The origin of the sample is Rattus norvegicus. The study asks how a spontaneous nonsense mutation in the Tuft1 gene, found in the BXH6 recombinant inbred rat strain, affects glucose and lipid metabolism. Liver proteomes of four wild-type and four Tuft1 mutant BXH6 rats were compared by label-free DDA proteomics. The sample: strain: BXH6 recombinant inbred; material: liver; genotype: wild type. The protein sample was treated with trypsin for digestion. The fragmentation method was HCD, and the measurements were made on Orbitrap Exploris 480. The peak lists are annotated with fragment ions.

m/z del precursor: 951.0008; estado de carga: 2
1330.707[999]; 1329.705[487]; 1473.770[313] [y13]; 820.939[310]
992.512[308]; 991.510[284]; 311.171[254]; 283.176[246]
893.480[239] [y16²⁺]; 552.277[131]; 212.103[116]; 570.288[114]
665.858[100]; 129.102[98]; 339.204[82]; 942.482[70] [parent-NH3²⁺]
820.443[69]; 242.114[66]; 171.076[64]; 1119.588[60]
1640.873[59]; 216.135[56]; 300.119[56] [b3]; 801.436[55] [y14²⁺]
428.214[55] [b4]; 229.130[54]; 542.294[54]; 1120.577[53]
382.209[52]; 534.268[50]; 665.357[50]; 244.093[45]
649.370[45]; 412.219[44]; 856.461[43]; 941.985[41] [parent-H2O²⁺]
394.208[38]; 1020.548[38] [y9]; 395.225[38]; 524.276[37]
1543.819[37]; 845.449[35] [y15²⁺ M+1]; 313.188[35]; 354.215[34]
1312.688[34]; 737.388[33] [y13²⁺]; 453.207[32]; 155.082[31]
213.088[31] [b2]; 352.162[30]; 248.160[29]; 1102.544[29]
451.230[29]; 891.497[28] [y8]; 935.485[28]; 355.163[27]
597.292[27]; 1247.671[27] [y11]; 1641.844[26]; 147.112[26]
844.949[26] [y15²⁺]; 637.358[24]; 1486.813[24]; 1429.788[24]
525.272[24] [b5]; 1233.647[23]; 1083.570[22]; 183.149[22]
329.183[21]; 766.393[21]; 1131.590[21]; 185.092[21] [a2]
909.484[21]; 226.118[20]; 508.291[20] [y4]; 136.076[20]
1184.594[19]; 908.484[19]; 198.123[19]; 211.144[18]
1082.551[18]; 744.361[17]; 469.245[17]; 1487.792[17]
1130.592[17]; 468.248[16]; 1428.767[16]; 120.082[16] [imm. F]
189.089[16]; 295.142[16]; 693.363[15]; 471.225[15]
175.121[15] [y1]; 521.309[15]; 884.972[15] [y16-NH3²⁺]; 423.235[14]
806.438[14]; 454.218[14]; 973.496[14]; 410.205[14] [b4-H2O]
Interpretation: DPSKPEQVEAQALSVFR, 0.98
PTMs: none
Molecular formula: C83H133N23O28
Calculated monoisotopic mass: 1899.9690 Da
Precursor mass error: +9.5 ppm
Share of listed intensity explained: 17%
Bonds covered: 10 of 16
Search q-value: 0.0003
Measured neutral mass: 1899.987 Da
Residues whose order the peaks leave open: Q7-V8, A10-L13, S14-F16